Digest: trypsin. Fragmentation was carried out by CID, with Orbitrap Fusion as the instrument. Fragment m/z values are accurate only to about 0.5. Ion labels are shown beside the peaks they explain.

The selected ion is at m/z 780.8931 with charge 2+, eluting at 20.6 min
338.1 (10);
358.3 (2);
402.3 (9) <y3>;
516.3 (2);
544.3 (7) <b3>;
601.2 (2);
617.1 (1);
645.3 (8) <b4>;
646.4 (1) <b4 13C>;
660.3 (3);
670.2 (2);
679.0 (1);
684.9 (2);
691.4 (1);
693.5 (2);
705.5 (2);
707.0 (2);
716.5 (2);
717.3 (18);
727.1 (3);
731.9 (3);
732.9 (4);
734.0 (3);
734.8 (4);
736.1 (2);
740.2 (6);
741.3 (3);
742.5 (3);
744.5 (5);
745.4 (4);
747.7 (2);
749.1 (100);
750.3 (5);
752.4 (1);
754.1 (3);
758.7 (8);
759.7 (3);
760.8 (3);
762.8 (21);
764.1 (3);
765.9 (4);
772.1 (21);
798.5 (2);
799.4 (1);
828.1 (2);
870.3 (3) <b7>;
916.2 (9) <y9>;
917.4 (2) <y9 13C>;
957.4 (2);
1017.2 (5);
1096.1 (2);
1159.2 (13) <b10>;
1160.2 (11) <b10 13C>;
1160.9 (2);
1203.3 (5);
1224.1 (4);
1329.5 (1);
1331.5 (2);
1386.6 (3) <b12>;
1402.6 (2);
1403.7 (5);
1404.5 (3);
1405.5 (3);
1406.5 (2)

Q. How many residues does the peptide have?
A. It has 13 residues.

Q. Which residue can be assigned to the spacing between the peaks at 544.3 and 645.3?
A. For a gap of 101.0, the match is threonine (T), with residue mass 101.0.

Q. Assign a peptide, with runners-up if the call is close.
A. [TMT6plex]-QGETPGASSDLNR
Estimated probability: 99%

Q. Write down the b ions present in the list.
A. b3, b4, b7, b10 and b12.